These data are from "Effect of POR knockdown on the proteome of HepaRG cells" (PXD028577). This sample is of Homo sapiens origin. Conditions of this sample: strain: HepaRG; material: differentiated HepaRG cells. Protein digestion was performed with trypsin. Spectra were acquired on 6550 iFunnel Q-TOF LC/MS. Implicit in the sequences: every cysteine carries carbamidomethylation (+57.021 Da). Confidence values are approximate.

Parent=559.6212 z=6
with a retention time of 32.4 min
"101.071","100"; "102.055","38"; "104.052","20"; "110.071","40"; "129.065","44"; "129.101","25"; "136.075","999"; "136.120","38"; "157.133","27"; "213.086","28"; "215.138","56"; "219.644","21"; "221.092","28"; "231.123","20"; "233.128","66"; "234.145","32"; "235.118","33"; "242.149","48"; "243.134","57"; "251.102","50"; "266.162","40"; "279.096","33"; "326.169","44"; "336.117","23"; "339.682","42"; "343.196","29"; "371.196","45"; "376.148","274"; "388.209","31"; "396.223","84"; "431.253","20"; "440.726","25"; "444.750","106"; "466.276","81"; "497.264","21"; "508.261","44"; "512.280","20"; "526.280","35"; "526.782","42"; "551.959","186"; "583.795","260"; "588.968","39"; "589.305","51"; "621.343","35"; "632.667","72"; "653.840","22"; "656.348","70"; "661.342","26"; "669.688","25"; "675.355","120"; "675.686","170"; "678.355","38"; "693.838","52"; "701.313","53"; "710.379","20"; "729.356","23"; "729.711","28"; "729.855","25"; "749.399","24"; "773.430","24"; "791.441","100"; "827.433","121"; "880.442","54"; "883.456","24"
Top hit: KHSLPDLPYDYGALEPHINAQIMQLHHSK
Reliability: 99%
Mods: none
Molecular formula: C151H230N42O43S
Precursor error: +0.4 ppm
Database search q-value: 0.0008
From protein: Superoxide dismutase [Mn], mitochondrial (SOD2, P04179)
Residues: 25-53
Species: Homo sapiens
Peptide ends: one end was not made by the enzyme
Residues whose order the peaks leave open: K1-H2, S3-L4, P5-D6, L14-E15, P16-H17, N19-Q21, S28-K29
Fragment ions: [(101.071, "imm(Q)"), (102.055, "imm(E)"), (104.052, "imm(M)"), (110.071, "imm(H)"), (129.065, "internal GA"), (129.101, "y1-H2O"), (136.075, "imm(Y)"), (213.086, "internal PD"), (215.138, "internal LE-CO"), (221.092, "internal YG"), (234.145, "y2"), (235.118, "internal PH"), (242.149, "internal QI"), (243.134, "internal LE"), (251.102, "internal YD-CO"), (266.162, "b2"), (279.096, "internal YD"), (326.169, "internal LPD"), (336.117, "internal DYG"), (339.682, "b6²⁺"), (376.148, "internal PYD"), (388.209, "internal LHH"), (396.223, "b7²⁺"), (440.726, "y7²⁺"), (444.750, "b8²⁺"), (466.276, "b4"), (497.264, "y8²⁺"), (508.261, "y4"), (526.280, "b9²⁺"), (526.782, "b9²⁺ M+1"), (551.959, "y14³⁺"), (583.795, "b10²⁺"), (621.343, "y5"), (632.667, "y16³⁺"), (653.840, "y11²⁺"), (656.348, "y17³⁺"), (661.342, "internal PHINAQ"), (675.355, "y18³⁺"), (675.686, "y18³⁺ M+1"), (678.355, "b6"), (693.838, "b12²⁺"), (701.313, "internal PDLPYD"), (710.379, "y12²⁺"), (729.356, "b13²⁺"), (729.711, "y19³⁺"), (729.855, "b13²⁺ M+1"), (749.399, "y6"), (773.430, "b7-H2O"), (791.441, "b7"), (827.433, "y14²⁺"), (880.442, "y7")]